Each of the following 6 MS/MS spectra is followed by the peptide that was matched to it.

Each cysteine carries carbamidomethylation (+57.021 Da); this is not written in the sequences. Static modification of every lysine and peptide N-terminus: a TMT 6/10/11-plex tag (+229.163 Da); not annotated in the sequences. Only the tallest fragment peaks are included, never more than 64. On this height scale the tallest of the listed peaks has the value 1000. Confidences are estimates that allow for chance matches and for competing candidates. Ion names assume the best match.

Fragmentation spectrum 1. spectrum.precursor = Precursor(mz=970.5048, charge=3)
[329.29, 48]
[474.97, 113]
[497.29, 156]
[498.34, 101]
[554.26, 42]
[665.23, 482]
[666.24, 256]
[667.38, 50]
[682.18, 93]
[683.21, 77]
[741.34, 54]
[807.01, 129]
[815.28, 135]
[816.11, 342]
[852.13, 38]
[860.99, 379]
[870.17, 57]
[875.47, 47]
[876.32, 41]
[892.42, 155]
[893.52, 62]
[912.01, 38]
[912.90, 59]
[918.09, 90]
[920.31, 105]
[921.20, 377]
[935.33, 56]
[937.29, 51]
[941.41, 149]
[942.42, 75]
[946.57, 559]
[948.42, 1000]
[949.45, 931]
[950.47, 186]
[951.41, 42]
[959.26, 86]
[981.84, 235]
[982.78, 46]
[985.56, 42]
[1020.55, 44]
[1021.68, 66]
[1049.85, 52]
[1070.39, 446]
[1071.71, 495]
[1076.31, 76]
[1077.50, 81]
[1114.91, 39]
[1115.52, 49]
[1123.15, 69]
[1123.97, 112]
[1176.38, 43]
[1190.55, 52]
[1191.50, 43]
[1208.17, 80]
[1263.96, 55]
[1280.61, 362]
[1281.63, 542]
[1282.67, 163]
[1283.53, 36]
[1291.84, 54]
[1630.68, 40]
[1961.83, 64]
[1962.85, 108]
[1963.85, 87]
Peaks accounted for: y10+ at 948.42 | y7+ at 665.23 | b10+ at 1070.39 | b12+ at 1280.61 | y7+ isotope at 666.24 | b19++ at 981.84 | y5+ at 497.29 | b9+ at 941.41 | y17++ at 815.28 | y10++ at 474.97 | y19++ at 920.31 | b9+ isotope at 942.42 | b22++ at 1123.15 | b19+ at 1961.83 | b7+ at 741.34 | y13+ at 1190.55 | y3+ at 329.29 | y21++ at 1020.55 | y13+ isotope at 1191.50
Putative IDs:
1) GAGPTGAEAEPLPTQLNGAPGEPAPAGPR, 0.90
Chemical formula: C123[13C]4H202N35[15N]O42 | Calculated monoisotopic mass: 2908.4882 Da | Precursor mass error: +1.5 ppm | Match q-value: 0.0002

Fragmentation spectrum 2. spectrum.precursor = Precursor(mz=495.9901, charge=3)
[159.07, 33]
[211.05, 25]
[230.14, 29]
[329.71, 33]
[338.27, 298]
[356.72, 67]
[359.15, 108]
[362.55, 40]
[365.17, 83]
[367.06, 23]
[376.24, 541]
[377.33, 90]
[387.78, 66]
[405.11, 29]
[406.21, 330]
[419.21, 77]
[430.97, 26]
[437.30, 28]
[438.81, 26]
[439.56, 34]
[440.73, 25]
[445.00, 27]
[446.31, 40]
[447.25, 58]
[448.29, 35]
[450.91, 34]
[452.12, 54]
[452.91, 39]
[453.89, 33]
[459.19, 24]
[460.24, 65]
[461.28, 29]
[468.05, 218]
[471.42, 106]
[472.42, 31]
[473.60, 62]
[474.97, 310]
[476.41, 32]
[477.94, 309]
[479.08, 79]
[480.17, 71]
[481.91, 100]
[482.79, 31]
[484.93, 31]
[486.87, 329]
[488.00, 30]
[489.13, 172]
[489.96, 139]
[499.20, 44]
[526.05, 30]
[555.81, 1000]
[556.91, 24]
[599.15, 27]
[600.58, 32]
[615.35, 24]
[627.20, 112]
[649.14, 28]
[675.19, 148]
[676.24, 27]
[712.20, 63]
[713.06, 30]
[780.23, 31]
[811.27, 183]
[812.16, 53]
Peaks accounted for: b8++ at 555.81 | y1+ at 376.24 | b6++ at 406.21 | y3++ at 338.27 | b6+ at 811.27 | y2+ at 489.13 | y3+ at 675.19 | y1+ isotope at 377.33 | b5+ at 712.20 | b6+ isotope at 812.16 | b5+ isotope at 713.06 | y3+ isotope at 676.24 | b4+ at 599.15
Putative IDs:
1) ALQGLVWLK, 0.99
Chemical formula: C66[13C]8H122N14[15N]2O15 | Calculated monoisotopic mass: 1484.9485 Da | Precursor mass error: +0.0 ppm | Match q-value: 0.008

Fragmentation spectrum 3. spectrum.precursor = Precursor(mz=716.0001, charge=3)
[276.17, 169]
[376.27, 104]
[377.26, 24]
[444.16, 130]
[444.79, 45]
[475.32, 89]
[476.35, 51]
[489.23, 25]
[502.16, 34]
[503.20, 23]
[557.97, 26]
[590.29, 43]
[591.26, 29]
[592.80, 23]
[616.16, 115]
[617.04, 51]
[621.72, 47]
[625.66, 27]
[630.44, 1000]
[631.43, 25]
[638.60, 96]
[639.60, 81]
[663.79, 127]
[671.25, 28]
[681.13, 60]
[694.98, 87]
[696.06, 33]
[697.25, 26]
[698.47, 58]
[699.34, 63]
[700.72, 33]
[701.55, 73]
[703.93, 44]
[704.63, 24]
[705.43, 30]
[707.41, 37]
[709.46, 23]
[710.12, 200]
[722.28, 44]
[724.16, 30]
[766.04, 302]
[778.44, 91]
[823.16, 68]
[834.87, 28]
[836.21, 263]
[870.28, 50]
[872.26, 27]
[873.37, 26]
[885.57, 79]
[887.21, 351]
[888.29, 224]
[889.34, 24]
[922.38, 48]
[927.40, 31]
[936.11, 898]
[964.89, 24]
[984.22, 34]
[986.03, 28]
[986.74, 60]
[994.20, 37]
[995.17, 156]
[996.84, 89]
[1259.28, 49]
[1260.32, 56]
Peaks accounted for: y10++ or b8++ at 630.44 | b13++ at 936.11 | y7+ or b5+ at 887.21 | b10++ at 766.04 | precursor-H2O+++ at 710.12 | y2+ at 276.17 | y7++ at 444.16 | y5+ at 616.16 | y5+ isotope at 617.04 | y4+ at 502.16 | b3+ at 671.25
Putative IDs:
1) FMYTDWADRDNPETR, 0.99
Chemical formula: C91[13C]4H137N24[15N]O30S | Calculated monoisotopic mass: 2144.9788 Da | Precursor mass error: -0.2 ppm | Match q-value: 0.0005

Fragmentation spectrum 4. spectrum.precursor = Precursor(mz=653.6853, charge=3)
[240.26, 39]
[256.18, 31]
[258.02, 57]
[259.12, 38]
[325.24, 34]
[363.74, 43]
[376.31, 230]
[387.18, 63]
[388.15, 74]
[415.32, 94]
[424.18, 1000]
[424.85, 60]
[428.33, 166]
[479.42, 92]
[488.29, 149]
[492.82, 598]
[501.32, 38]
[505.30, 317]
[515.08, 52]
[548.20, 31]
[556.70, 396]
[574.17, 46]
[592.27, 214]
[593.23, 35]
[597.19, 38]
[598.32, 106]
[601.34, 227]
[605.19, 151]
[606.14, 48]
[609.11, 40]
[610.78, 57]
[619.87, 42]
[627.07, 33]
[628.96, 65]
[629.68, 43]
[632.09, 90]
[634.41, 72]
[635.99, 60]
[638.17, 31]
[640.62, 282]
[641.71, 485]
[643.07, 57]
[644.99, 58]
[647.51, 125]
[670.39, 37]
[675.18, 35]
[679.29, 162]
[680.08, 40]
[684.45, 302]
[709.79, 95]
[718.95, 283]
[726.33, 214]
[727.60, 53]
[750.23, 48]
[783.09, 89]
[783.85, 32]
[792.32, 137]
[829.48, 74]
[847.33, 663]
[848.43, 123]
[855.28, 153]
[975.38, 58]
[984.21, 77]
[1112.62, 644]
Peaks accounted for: y6++ at 424.18 | y6+ at 847.33 | b8+ at 1112.62 | b7++ at 492.82 | b8++ at 556.70 | y2+ at 505.30 | b11++ at 684.45 | b12-H2O++ at 718.95 | b10++ at 640.62 | y1+ at 376.31 | y3+ at 592.27 | b5+ at 726.33 | b6++ at 428.33 | y4+ at 679.29 | b6+ at 855.28 | b9++ at 605.19 | y7++ or y2-NH3+ at 488.29 | b13++ at 792.32 | y6+ isotope at 848.43 | b4+ at 598.32 | y7-H2O++ at 479.42 | b10-H2O++ at 632.09 | y6-H2O+ at 829.48 | b2+ at 388.15 | y7+ at 975.38 | y5+ at 750.23 | y3-H2O+ at 574.17 | y3+ isotope at 593.23
Putative IDs:
1) SAPIQEEQPASSEK, 0.99
Chemical formula: C78[13C]8H141N19[15N]2O30 | Calculated monoisotopic mass: 1958.0362 Da | Precursor mass error: -1.1 ppm | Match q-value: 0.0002

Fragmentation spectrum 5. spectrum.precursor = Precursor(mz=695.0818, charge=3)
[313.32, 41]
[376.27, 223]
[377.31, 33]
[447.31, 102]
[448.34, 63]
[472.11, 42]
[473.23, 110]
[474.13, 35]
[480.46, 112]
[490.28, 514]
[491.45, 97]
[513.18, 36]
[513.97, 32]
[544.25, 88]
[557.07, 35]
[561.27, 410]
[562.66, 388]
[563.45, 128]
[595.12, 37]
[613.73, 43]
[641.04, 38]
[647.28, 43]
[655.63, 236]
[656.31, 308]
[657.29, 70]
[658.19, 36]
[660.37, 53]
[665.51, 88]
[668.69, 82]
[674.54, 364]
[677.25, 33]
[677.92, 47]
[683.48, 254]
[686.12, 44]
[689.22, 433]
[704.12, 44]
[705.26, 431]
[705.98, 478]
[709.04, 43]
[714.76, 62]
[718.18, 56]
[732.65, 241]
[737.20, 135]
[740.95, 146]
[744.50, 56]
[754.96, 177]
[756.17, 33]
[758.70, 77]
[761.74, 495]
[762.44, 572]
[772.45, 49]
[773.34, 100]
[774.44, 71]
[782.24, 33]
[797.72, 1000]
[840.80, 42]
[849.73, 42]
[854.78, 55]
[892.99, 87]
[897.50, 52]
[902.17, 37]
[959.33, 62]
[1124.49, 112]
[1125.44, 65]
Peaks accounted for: b13++ at 797.72 | b12++ at 762.44 | y2+ at 490.28 | precursor-H2O+++ at 689.22 | b11++ at 705.26 | y3+ at 561.27 | b9++ at 562.66 | y4+ at 674.54 | b10++ at 655.63 | y1+ at 376.27 | b9+ at 1124.49 | y6++ at 480.46 | y2-NH3+ at 473.23 | y5+ at 773.34 | y2+ isotope at 491.45 | y3-NH3+ or a4+ at 544.25 | b9+ isotope at 1125.44 | b7+ at 897.50 | y2-NH3+ isotope at 474.13 | y1+ isotope at 377.31
Putative IDs:
1) VSVGPLDQVWVIANK, 0.99
Chemical formula: C91[13C]8H161N21[15N]2O25 | Calculated monoisotopic mass: 2082.2243 Da | Precursor mass error: -0.4 ppm | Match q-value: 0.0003

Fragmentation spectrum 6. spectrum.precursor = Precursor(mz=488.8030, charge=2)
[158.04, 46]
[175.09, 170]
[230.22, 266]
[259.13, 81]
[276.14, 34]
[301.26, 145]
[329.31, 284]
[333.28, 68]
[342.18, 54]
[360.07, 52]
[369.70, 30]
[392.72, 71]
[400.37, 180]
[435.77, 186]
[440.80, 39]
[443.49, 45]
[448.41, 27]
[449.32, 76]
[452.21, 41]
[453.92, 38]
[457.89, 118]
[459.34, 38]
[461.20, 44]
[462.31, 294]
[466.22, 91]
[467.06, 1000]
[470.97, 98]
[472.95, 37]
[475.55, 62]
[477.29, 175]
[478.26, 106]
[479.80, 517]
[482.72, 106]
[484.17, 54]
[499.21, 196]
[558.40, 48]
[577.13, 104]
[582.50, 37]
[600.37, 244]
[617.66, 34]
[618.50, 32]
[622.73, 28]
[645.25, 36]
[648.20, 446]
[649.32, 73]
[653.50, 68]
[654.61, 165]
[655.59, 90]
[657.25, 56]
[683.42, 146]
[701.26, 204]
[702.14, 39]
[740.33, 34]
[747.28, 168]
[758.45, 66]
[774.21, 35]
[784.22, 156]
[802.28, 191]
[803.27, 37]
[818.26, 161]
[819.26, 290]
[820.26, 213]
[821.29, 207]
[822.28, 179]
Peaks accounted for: precursor-H2O++ at 479.80 | y6+ at 648.20 | b1+ at 329.31 | b4+ at 600.37 | b5+ at 701.26 | b3+ at 499.21 | b6+ at 802.28 | b2+ at 400.37 | y1+ at 175.09 | b5-H2O+ at 683.42 | a1+ at 301.26 | y5+ at 577.13 | y2-NH3+ at 259.13 | y6+ isotope at 649.32 | y3-NH3+ at 360.07 | y1-NH3+ at 158.04 | y4-NH3+ at 461.20 | b5+ isotope at 702.14 | b6+ isotope at 803.27 | y2+ at 276.14
Putative IDs:
1) VAVTTTR, 0.99
Chemical formula: C39[13C]4H78N11[15N]O13 | Calculated monoisotopic mass: 975.5916 Da | Precursor mass error: -0.1 ppm | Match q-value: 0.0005

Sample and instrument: The sample analysed here came from Mus musculus. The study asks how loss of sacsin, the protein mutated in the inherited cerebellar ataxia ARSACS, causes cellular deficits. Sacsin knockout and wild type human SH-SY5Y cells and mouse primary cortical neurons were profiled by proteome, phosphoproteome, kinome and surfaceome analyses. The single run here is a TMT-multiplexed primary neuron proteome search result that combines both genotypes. For digestion, trypsin was used. Ion dissociation was performed by CID. The fragment scans are low resolution (about ±0.5 m/z).